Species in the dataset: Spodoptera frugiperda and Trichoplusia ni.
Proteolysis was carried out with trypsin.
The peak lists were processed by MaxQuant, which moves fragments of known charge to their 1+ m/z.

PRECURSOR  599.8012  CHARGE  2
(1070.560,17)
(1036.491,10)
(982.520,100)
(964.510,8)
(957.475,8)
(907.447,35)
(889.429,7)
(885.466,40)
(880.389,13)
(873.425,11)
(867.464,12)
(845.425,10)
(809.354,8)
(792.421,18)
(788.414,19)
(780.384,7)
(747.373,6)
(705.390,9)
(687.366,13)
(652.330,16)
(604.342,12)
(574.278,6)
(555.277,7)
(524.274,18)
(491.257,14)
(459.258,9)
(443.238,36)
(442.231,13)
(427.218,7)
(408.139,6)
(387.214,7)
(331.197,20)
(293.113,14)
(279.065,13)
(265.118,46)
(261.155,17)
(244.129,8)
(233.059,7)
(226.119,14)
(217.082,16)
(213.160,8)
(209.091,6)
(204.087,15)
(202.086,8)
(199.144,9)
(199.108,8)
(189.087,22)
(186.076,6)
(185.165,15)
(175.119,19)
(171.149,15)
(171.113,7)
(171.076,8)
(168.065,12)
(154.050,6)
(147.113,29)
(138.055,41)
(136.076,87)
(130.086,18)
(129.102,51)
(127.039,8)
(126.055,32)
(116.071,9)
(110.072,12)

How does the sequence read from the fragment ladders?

The precursor sits at m/z 599.8012 with charge 2+, so the neutral mass is 1197.588 Da.

The y series is read from the C-terminus and starts from water plus a proton (19.018):
y1 147.113: +128.095 = K
y3 331.197: +184.084 = a gap (could be P + S, in either order)
y4 459.258: +128.061 = Q
y5 574.278: +115.020 = D
y6 687.366: +113.088 = L/I
y7 788.414: +101.048 = T
y8 885.466: +97.052 = P
y9 982.520: +97.054 = P
Gap between the last y ion and the whole peptide (MH+): 216.08 = a gap (could be D + T, or E + S, in either order)

Partial sequence: {216.08}PPTLDQ{184.084}K. I and L are not distinguished.

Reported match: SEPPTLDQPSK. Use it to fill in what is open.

216.08: SE, 216.075 by calculation
184.084: PS, 184.085 by calculation
The peptide's calculated mass is 1197.588 Da.

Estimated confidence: 0.99
Marked peaks: 147.113 y1; 331.197 y3; 459.258 y4; 574.278 y5; 687.366 y6; 788.414 y7; 885.466 y8; 443.238 y8++; 982.520 y9; 217.082 b2; 129.102 y1-H2O; 130.086 y1-NH3; 442.231 y4-NH3; 867.464 y8-H2O; 964.510 y9-H2O; 189.087 a2; 427.218 PTLD internal; 524.274 PPTLD internal; 555.277 PTLDQ internal; 652.330 PPTLDQ internal